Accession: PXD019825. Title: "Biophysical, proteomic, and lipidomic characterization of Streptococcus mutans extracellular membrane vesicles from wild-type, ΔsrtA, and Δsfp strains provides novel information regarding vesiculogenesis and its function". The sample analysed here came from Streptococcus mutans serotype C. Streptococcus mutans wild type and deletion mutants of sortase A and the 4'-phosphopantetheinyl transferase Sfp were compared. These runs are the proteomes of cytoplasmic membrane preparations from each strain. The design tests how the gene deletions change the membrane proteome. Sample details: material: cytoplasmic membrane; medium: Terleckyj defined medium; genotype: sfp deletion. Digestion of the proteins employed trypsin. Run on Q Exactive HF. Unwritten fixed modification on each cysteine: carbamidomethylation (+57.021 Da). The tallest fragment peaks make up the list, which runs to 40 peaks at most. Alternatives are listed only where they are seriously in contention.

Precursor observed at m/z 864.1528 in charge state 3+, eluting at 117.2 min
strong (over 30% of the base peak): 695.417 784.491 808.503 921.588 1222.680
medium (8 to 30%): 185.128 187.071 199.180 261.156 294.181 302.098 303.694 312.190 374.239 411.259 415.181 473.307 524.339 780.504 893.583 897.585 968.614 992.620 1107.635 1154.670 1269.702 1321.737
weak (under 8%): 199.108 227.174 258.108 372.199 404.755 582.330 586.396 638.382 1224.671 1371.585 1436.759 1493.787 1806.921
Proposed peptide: TNRPLLIIADDVDGEALPTLVLNK, confident
Monoisotopic mass: 2589.4378 Da
Precursor mass error: -0.5 ppm
Bond coverage: 18 of 23
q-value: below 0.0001
Source protein: Chaperonin GroEL (groEL, Q8CWW6)
Location: 241-264
Protein's organism: Streptococcus mutans
Neutral mass: 2589.437 Da
Peak annotations: IA internal = 185.128, AD internal = 187.071, PT internal = 199.108, LL-CO internal = 199.180, LL internal = 227.174, GEA internal = 258.108, y2 = 261.156, LPT-H2O internal = 294.181, ADD internal = 302.098, LPT internal = 312.190, b3 = 372.199, y3 = 374.239, b7^2 = 404.755, PTLV internal = 411.259, IADD internal = 415.181, y4 = 473.307, b5 = 582.330, y5 = 586.396, PTLVLN internal = 638.382, b6 = 695.417, a7 = 780.504, y7 = 784.491, b7 = 808.503, y8 = 897.585, b8 = 921.588, y9 = 968.614, b9 = 992.620, b10 = 1107.635, y11 = 1154.670, b11 = 1222.680, y12 = 1269.702, b12 = 1321.737, b13 = 1436.759, b14 = 1493.787